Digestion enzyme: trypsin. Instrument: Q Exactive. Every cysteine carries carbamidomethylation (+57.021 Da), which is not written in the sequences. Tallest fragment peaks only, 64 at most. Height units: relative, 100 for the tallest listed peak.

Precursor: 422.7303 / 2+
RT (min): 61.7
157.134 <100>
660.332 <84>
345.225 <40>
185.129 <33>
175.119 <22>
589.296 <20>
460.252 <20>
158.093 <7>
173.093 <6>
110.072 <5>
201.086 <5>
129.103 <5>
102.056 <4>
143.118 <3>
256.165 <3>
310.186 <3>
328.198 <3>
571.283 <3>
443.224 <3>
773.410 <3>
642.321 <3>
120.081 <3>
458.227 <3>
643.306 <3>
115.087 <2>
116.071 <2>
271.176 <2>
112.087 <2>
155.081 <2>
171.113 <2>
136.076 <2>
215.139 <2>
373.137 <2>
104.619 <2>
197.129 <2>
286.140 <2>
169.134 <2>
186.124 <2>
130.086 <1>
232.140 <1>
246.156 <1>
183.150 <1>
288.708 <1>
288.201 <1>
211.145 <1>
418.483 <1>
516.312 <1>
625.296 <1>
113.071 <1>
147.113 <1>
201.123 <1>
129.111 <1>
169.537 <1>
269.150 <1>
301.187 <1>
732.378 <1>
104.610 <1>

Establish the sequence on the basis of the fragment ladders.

The precursor has m/z 422.7303 and charge 2+, which gives a neutral mass of 843.446 Da.

y fragments, read from the C-terminus, starting with one water and one proton (19.018):
y1 175.119: +156.101 = R
y2 288.201: +113.082 = L/I
y3 345.225: +57.024 = G
y4 460.252: +115.027 = D
y5 589.296: +129.044 = E
y6 660.332: +71.036 = A
y7 773.410: +113.078 = L/I
How far from the last y ion to MH+? 71.04 = A

We read the b series from the N-terminus, starting from a proton (1.007):
b2 185.129: +184.122 = a gap that could be A + L/I
b3 256.165: +71.036 = A

Match: ALAEDGLR, calculated mass 843.445 Da. Note that the steps do not separate L from I.

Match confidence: 0.99
Fragment ions: 157.134 (a2); 660.332 (y6); 345.225 (y3); 185.129 (b2); 175.119 (y1); 589.296 (y5); 460.252 (y4); 158.093 (y1-NH3); 173.093 (int AE-CO); 201.086 (int AE); 102.056 (Imm-E); 143.118 (int GL-CO); 256.165 (b3); 328.198 (y3-NH3); 571.283 (y5-H2O); 443.224 (y4-NH3); 773.410 (y7); 642.321 (y6-H2O); 643.306 (y6-NH3); 271.176 (y2-NH3); 112.087 (Imm-R-NH3); 171.113 (int GL); 373.137 (int AEDG); 286.140 (int DGL); 288.201 (y2)